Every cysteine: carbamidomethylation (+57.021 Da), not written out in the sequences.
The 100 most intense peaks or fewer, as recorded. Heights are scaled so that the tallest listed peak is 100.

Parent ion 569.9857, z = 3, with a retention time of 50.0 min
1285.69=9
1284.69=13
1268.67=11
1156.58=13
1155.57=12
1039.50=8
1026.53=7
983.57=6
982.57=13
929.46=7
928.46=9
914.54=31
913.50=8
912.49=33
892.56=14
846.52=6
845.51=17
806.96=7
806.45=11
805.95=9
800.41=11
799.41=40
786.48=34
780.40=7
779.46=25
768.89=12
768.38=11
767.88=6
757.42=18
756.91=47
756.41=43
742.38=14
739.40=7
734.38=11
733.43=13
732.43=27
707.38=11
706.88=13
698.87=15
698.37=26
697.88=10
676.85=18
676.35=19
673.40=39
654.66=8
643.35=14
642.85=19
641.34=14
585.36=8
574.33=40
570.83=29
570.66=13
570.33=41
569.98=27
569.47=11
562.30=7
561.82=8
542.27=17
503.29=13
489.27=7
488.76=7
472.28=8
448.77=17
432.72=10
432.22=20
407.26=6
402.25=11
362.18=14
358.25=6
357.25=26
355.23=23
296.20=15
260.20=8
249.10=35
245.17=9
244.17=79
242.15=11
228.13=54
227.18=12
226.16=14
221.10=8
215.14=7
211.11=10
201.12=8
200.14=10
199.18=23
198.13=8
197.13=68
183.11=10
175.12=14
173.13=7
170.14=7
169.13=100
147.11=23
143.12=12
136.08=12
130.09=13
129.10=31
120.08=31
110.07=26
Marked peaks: 169.13 [a2+], 244.17 [y2+], 197.13 [b2+], 228.13 [int(VQ)], 756.91 [y13++ M+1], 756.41 [y13++], 120.08 [imm F], 129.10 [y1-H2O+], 732.43 [y6+], 569.98 [prec+++], 698.37 [y12-NH3++], 357.25 [y3+], 110.07 [imm H], 147.11 [y1+], 432.22 [b8++], 642.85 [y11++], 676.35 [b12++], 757.42 [y13++ M+2], 676.85 [b12++ M+1], 845.51 [y7+], 296.20 [b3+], 698.87 [y12-NH3++ M+1], 643.35 [y11++ M+1], 226.16 [y2-H2O+], 733.43 [y6+ M+1], 1284.69 [y11+], 982.57 [y8+], 130.09 [y1-NH3+], 706.88 [y12++], 806.45 [y14++ M+1], 707.38 [y12++ M+1], 432.72 [b8++ M+1], 200.14 [int(VQ-CO)], 805.95 [y14++], 1285.69 [y11+ M+1], 245.17 [y2+ M+1], 472.28 [y4+], 585.36 [y5+], 198.13 [b2+ M+1], 170.14 [a2+ M+1], 489.27 [int(LFLD)], 488.76 [b9++], 806.96 [y14++ M+2], 562.30 [b10++], 846.52 [y7+ M+1], 358.25 [y3+ M+1], 983.57 [y8+ M+1]
Call: PVVQSSQHLFLDLPK
Confidence: 0.99
Formula: C79H126N20O22
Calculated monoisotopic mass: 1706.9356 Da
Bond coverage: 12 of 14
Taxon: Homo sapiens
Residues whose order the peaks leave open: S5-Q7

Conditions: The sample was prepared from Homo sapiens. The fragmentation method was HCD.